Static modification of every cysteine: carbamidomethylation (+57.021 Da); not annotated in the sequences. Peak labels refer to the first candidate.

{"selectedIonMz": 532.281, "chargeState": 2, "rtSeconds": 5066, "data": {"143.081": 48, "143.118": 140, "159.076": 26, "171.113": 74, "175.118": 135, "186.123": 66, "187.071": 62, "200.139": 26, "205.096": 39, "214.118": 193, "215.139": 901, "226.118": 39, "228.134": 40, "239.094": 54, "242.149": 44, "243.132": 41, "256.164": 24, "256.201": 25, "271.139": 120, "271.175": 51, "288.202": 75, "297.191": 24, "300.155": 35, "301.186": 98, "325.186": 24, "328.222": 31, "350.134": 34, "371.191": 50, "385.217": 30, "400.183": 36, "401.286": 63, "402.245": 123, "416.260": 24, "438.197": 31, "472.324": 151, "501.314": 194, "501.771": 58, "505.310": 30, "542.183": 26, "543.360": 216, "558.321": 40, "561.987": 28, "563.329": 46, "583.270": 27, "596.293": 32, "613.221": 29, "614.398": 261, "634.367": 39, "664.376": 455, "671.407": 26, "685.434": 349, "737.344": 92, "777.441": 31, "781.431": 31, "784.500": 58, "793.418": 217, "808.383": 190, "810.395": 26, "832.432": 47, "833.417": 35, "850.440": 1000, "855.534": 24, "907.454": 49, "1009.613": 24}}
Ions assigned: {"y1 +R": 175.118, "y2 +I": 288.202, "y3 +N": 402.245, "y4 +V": 501.314, "y5 +Y": 664.376, "y6 +E": 793.418, "y7 +G": 850.440, "b2 +[+43.0058]-GI": 214.118, "b3 +G": 271.139, "b4 +E": 400.183, "y2-17": 271.175, "y3-17": 385.217, "y7-18": 832.432, "y7-17": 833.417, "a2": 186.123, "int IG-28": 143.118, "int GE-28": 159.076, "int IG": 171.113, "int GE": 187.071, "int NI-28": 200.139, "int NI": 228.134, "int IGE": 300.155, "int GEY": 350.134}
Best candidate: [+43.0058]-GIGEYVNIR
Certainty: 0.99
PTMs: carbamylation on the N-terminus; Elemental formula: C46H74N14O15; Theoretical neutral mass: 1062.5458 Da; Intensity explained: 48%; Bonds covered: 7 of 8; From protein: Pre-mRNA-splicing factor ATP-dependent RNA helicase PRP16 (DHX38, Q92620); Order taken from the database: G1-I2

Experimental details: Material from Homo sapiens was analysed. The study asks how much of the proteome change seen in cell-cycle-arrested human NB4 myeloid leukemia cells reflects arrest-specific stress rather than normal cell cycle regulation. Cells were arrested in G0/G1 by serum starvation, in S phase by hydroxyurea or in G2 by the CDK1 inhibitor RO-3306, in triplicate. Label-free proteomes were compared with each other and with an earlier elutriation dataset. Conditions of this sample: strain: NB4; material: cells; medium: RPMI-1640; method: label-free nanoLC-MS/MS, Q Exactive, Top10 HCD. Digestion enzyme: trypsin. Fragmentation technique: HCD.